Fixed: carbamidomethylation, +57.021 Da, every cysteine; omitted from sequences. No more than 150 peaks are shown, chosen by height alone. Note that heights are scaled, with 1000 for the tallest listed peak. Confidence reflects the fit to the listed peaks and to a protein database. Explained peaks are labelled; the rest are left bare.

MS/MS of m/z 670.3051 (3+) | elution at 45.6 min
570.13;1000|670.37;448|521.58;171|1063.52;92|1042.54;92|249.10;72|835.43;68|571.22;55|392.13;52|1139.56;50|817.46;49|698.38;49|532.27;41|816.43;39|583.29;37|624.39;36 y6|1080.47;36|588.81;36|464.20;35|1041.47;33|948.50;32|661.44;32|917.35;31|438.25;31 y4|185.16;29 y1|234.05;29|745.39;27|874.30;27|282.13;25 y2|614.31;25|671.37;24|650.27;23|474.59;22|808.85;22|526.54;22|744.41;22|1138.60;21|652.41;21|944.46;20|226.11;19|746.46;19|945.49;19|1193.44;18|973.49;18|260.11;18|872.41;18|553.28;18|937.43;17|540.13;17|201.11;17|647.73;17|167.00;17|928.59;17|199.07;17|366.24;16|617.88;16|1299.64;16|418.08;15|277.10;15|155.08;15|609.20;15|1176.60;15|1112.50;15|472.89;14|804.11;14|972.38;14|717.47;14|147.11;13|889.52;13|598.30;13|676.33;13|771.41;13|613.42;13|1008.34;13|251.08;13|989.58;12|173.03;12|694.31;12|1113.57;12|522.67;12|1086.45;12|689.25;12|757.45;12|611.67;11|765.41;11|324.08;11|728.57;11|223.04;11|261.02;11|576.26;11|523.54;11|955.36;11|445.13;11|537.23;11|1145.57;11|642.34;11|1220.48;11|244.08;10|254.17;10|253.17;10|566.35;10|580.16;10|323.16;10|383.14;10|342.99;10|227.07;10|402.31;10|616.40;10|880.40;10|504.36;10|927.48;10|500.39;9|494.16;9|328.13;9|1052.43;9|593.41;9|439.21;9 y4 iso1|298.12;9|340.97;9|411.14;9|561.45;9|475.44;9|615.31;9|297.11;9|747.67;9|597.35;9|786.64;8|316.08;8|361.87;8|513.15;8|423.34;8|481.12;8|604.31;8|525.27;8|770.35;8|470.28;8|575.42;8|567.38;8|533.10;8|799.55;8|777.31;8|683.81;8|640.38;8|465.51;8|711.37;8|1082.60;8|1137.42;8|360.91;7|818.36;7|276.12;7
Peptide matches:
- HLCEPGADGAETFADGVPR[Label:13C(6)15N(4)] (good, 90%)
Mods: a heavy SILAC label on R19
Elemental formula: C78[13C]6H127N21[15N]4O30S
Mass error: -2.5 ppm
Explained intensity: 3%
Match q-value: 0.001
Order not fixed by the main ion series: H1-F13, A14-D15, G16-V17

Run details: The sample was taken from Homo sapiens. Recorded for this sample: strain: HEK293 Flp-In T-REx; material: whole cell lysate; medium: SILAC DMEM high glucose with 10% dialyzed FBS; time: 72 h after siRNA transfection; silac mix: TRABD siRNA versus non-targeting siRNA. Digested with trypsin. The mass spectrometer used was Orbitrap Ascend, with HCD as the fragmentation method. Fragment tolerance: 0.5 m/z.